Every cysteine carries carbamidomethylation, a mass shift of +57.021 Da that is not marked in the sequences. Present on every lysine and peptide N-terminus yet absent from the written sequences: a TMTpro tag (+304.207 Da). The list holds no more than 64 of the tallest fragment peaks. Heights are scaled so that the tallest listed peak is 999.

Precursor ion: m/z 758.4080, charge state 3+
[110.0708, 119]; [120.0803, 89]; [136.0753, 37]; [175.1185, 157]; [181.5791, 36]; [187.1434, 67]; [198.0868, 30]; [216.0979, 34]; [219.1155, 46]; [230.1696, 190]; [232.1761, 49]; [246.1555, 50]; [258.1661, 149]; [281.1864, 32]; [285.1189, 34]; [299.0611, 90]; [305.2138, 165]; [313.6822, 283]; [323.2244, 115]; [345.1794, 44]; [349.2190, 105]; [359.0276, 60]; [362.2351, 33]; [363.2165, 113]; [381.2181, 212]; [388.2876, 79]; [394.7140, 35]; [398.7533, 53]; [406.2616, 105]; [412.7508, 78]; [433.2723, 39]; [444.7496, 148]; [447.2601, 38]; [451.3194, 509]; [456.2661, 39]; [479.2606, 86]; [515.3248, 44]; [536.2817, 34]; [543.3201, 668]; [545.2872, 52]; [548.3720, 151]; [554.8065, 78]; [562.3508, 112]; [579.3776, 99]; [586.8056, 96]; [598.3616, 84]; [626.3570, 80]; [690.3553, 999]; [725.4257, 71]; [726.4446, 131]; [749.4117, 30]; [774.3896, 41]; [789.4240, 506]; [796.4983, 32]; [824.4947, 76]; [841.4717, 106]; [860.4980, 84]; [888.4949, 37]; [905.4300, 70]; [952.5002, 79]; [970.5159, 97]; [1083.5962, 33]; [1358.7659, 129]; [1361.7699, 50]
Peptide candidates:
  THM(ox)VVSNTLEDFQK	99%
Formula: C87[13C]14H163N21[15N]4O31S | Calculated mass: 2272.2019 Da | Precursor mass error: +0.1 ppm | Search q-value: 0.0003 | From protein: Bifunctional glutamate/proline--tRNA ligase (Eprs1, Q8CGC7) | Taxon: Mus musculus | Observed mass: 2272.202 Da | Order not fixed by the main ion series: S6-N7
Peak identities:
[110.0708, 119] <imm(H)>; [120.0803, 89] <imm(F)>; [136.0753, 37] <n/a>; [175.1185, 157] <n/a>; [181.5791, 36] <n/a>; [187.1434, 67] <n/a>; [198.0868, 30] <internal NT-18>; [216.0979, 34] <internal NT>; [219.1155, 46] <n/a>; [230.1696, 190] <n/a>; [232.1761, 49] <n/a>; [246.1555, 50] <n/a>; [258.1661, 149] <n/a>; [281.1864, 32] <n/a>; [285.1189, 34] <n/a>; [299.0611, 90] <n/a>; [305.2138, 165] <tag ion>; [313.6822, 283] <n/a>; [323.2244, 115] <n/a>; [345.1794, 44] <n/a>; [349.2190, 105] <n/a>; [359.0276, 60] <n/a>; [362.2351, 33] <n/a>; [363.2165, 113] <n/a>; [381.2181, 212] <n/a>; [388.2876, 79] <n/a>; [394.7140, 35] <n/a>; [398.7533, 53] <n/a>; [406.2616, 105] <b1>; [412.7508, 78] <n/a>; [433.2723, 39] <n/a>; [444.7496, 148] <b5^2>; [447.2601, 38] <n/a>; [451.3194, 509] <y1>; [456.2661, 39] <n/a>; [479.2606, 86] <b6-18^2>; [515.3248, 44] <a2>; [536.2817, 34] <b7-18^2>; [543.3201, 668] <b2>; [545.2872, 52] <b7^2>; [548.3720, 151] <n/a>; [554.8065, 78] <n/a>; [562.3508, 112] <y2-17>; [579.3776, 99] <y2>; [586.8056, 96] <b8-18^2>; [598.3616, 84] <n/a>; [626.3570, 80] <b3-64>; [690.3553, 999] <b3>; [725.4257, 71] <b4-64>; [726.4446, 131] <y3>; [749.4117, 30] <n/a>; [774.3896, 41] <b11^2>; [789.4240, 506] <b4>; [796.4983, 32] <n/a>; [824.4947, 76] <b5-64>; [841.4717, 106] <y4>; [860.4980, 84] <a5>; [888.4949, 37] <b5>; [905.4300, 70] <n/a>; [952.5002, 79] <y5-18>; [970.5159, 97] <y5>; [1083.5962, 33] <y6>; [1358.7659, 129] <n/a>; [1361.7699, 50] <n/a>

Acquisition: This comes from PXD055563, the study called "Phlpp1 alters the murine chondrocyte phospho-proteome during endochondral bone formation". This one is from Mus musculus. The sample: material: chondrocytes; extract: total protein (unenriched); fraction: 02. Digestion: trypsin. Analysis was carried out on Orbitrap Fusion Lumos.